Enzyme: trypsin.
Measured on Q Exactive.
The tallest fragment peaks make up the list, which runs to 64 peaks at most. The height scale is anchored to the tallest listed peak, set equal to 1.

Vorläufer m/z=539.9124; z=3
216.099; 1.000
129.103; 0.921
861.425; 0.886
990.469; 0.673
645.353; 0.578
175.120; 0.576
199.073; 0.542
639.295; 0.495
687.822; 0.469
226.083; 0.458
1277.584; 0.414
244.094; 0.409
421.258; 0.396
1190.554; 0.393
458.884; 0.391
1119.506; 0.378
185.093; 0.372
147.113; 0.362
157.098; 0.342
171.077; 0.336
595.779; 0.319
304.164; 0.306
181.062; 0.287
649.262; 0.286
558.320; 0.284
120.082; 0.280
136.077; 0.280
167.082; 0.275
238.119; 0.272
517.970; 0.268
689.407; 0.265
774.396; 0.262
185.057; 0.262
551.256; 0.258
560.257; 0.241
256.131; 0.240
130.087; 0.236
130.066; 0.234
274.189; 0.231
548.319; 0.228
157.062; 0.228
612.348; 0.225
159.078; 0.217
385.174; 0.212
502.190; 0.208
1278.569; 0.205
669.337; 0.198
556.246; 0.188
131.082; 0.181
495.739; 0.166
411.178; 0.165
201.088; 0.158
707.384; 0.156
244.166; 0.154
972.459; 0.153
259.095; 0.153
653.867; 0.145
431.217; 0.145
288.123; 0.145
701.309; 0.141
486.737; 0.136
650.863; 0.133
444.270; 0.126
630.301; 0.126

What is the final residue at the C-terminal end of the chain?
That is arginine (R).

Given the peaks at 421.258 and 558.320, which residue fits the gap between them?
A gap of 137.062 fits histidine (H), residue mass 137.059.

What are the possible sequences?
NEPSAEESESHFVR [0.99]

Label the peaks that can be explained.
a2 (216.10), y7 (861.43), y8 (990.47), y5 (645.35), y1 (175.12), y11²⁺ (639.30), y12²⁺ (687.82), b2-H2O (226.08), y11 (1277.58), b2 (244.09), y3 (421.26), y10 (1190.55), y12³⁺ (458.88), y9 (1119.51), int(PS) (185.09), int(PS-CO) (157.10), y10²⁺ (595.78), y4 (558.32), Imm-F (120.08), int(PS-H2O) (167.08), int(PSA-H2O) (238.12), y6 (774.40), y9-H2O²⁺ (551.26), y9²⁺ (560.26), int(PSA) (256.13), y2 (274.19), int(SA) (159.08), int(EPSA) (385.17), int(SA-CO) (131.08), y8²⁺ (495.74), int(AE) (201.09), y8-H2O (972.46), int(EE) (259.10), y7²⁺ (431.22), int(SAE) (288.12), y8-H2O²⁺ (486.74)